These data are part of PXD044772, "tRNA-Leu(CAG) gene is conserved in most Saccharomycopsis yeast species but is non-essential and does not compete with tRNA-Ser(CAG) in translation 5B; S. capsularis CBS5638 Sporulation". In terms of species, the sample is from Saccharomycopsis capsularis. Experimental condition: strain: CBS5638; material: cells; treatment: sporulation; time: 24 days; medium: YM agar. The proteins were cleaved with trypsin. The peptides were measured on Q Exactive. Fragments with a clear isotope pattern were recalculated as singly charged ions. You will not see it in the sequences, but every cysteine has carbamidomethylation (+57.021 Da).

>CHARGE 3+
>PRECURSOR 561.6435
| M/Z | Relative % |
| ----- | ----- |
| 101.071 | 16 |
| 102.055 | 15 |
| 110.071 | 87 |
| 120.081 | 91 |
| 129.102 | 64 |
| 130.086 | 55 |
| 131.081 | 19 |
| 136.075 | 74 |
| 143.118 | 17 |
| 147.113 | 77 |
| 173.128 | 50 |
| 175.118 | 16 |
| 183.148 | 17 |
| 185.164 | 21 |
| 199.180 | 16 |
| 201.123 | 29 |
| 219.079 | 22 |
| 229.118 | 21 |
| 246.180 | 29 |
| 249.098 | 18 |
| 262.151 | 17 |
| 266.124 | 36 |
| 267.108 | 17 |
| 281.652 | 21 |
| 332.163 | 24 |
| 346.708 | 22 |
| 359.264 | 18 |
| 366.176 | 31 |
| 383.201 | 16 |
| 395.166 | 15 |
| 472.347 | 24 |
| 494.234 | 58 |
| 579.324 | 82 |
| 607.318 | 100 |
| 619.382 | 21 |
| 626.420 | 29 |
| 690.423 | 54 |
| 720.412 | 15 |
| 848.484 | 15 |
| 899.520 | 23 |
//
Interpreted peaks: 147.113: y1 +K; 246.180: y2 +V; 359.264: y3 +L; 472.347: y4 +I; 619.382: y5 +M(ox); 690.423: y6 +A; 848.484: y8 +SA; 229.118: b2 +VE; 366.176: b3 +H; 494.234: b4 +Q; 607.318: b5 +L; 129.102: y1-H2O; 130.086: y1-NH3; 626.420: y6-CH4SO; 899.520: y9-CH4SO; 201.123: a2; 579.324: a5; 219.079: int AM(ox); 249.098: int EH-H2O; 266.124: int HQ; 267.108: int EH; 332.163: int AM(ox)I; 395.166: int EHQ; 101.071: imm(Q); 102.055: imm(E); 110.071: imm(H)
Plausible peptides: {"VEHQLIDSAAM(ox)ILVK": "near certain"}
Modified residues: oxidation on M11
Elemental formula: C74H127N19O23S
Monoisotopic mass: 1681.9073 Da
Cleavages seen: 11 of 14
Residues whose order the peaks leave open: V1-E2, I6-D7, S8-A9